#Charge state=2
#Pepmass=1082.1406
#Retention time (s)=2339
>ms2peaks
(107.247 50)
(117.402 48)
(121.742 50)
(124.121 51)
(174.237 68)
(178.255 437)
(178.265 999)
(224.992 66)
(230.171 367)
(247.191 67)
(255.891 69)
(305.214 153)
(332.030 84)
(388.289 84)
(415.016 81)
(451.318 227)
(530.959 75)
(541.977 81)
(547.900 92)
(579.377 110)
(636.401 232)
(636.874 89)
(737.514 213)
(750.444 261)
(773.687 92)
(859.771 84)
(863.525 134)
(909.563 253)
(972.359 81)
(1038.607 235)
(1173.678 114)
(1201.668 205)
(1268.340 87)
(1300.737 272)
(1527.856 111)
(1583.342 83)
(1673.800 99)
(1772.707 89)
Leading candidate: [+304.2071]-K[+304.2071]GDEYVINGQK[+304.2071] (fairly confident, 90%)
Mods: a TMTpro tag on the N-terminus, a TMTpro tag on K1 and a TMTpro tag on K11; Chemical formula: C78[13C]21H162N18[15N]6O28; Error: +6.9 ppm; Intensity explained: 42%; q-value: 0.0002; Protein match: Medium-chain specific acyl-CoA dehydrogenase, mitochondrial (Acadm, P45952); Observed mass: 2162.267 Da; Order taken from the database: G2-D3
Explained peaks: 305.214 intact tag; 451.318 y1; 579.377 y2; 636.401 y3; 737.514 b1; 750.444 y4; 863.525 y5; 909.563 b3; 1038.607 b4; 1173.678 a5; 1201.668 b5; 1300.737 b6; 1527.856 b8

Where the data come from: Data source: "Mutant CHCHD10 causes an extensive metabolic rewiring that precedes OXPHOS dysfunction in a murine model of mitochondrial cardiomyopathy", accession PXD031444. The sample derives from Mus musculus. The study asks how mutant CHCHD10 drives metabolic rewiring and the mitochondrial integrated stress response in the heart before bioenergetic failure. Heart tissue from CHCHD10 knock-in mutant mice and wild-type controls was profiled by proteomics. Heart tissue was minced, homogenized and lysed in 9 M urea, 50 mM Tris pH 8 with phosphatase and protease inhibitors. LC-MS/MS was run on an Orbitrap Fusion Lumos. Sample details: material: heart. Protease used: trypsin. Instrument: Orbitrap Fusion Lumos (fragmentation by HCD).